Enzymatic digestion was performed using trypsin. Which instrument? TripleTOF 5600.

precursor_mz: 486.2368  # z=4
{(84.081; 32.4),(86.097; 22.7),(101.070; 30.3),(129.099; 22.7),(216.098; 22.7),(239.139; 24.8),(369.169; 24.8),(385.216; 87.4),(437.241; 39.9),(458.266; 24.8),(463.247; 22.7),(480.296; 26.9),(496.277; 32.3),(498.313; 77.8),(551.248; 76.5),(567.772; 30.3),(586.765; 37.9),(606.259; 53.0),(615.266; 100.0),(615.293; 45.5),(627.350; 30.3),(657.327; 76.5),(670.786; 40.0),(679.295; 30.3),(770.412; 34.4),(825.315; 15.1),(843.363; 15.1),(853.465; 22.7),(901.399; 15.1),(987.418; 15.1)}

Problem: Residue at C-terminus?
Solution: Lysine, written K.

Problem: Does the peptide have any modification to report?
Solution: Yes. Modification list: carbamidomethylation on C16.

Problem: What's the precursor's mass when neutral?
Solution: The expression (m/z − 1.00728) × 4 evaluates to 1940.918 Da.

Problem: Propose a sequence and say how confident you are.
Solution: KAGQLSQGAAEEDHGC(+57.02)RK
Conf.: 0.99
Could also be: n/a

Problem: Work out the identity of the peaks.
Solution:
| m/z | ion |
|---|---|
| 84.08 | immonium K-NH3 |
| 86.10 | immonium L/I |
| 101.07 | immonium Q |
| 216.10 | int SQ |
| 385.22 | b4 |
| 463.25 | y3 |
| 480.30 | b5-H2O |
| 498.31 | b5 |
| 551.25 | y9++ |
| 586.77 | y10++ |
| 606.26 | y11-H2O++ |
| 615.27 | y11++ |
| 657.33 | y5 |
| 670.79 | y12-NH3++ |
| 679.30 | y12++ |
| 770.41 | b8 |
| 901.40 | y7 |

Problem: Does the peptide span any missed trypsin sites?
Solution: Missed sites: 2, after K1 and R17.

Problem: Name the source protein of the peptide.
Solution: C-type mannose receptor 2 (MRC2, Q9UBG0), residues 506 to 523.

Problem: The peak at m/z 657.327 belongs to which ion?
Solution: m/z 657.327 is due to y5, that is, the last 5 residues (HGCRK), charge 1+.